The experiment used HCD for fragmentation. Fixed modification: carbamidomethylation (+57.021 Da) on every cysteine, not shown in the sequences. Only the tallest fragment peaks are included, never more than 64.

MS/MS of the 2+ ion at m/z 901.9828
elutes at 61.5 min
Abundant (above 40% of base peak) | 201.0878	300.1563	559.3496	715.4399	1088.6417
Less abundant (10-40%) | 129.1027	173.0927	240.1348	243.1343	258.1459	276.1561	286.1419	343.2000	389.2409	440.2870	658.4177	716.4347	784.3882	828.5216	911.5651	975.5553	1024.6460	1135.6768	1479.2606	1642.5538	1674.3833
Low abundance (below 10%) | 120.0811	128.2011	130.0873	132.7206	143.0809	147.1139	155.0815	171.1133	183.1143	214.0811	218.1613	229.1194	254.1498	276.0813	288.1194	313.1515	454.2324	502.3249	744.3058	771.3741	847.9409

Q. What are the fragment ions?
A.
b2: 201.0878
y5: 559.3496
y7: 715.4399
b3: 300.1563
y10: 1088.6417
y8: 828.5216
y2-H2O: 258.1459
a2: 173.0927
y3: 389.2409
y9: 975.5553
y10-CH4SO: 1024.6460
y2: 276.1561
y6: 658.4177
y9-CH4SO: 911.5651
y1-H2O: 129.1027
internal-VAD: 286.1419
internal-TQL: 343.2000
internal-IE: 243.1343
y4: 502.3249
internal-ADT: 288.1194
y1-NH3: 130.0873
y1: 147.1139
internal-VA: 171.1133
internal-EV: 229.1194

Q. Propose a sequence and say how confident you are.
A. AEVADTQLM[Oxidation]LGVGLIEK
Confidence: 99%
Close rivals: none